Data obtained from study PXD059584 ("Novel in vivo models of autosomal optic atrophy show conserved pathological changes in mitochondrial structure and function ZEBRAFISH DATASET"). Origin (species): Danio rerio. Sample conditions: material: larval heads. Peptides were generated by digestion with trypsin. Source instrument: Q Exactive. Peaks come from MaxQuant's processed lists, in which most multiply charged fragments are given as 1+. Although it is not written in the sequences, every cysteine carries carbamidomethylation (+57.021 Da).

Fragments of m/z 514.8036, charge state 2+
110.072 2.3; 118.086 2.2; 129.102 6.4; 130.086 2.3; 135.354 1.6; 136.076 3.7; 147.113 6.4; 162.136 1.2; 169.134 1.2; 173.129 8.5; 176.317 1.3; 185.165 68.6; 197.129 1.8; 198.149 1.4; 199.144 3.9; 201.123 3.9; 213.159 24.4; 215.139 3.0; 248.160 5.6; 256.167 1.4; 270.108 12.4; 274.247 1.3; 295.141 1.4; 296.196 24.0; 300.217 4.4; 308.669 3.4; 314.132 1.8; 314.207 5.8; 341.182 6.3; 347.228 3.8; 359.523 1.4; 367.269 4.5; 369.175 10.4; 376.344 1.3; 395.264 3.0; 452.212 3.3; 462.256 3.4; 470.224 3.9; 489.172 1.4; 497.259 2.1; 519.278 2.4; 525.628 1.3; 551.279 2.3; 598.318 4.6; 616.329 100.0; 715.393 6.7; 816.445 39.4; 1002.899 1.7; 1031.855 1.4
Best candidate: VITVPGDVTK
Confidence: very strong
PTMs: none; Precursor mass error: +1.2 ppm; Share of listed intensity explained: 87%; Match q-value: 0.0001; Protein match: Periostin (postnb, A0A0R4IS83); Location: 672-681; Protein's organism: Danio rerio; Precursor neutral mass: 1027.593 Da; Order not fixed by the main ion series: V1-I2
Assigned peaks: y6 (616.329), a2 (185.165), y8 (816.445), b2 (213.159), b3-H2O (296.196), int. PGD (270.108), int. VPGD (369.175), int. TV-CO (173.129), y7 (715.393), y1-H2O (129.102), y1 (147.113), b3 (314.207), y2 (248.160), y6-H2O (598.318), int. TV (201.123), int. PGDVT (470.224), y3 (347.228), y6^2 (308.669), y4 (462.256), b4-H2O (395.264), int. IT (215.139), y5 (519.278), y1-NH3 (130.086), int. VP (197.129), int. VP-CO (169.134)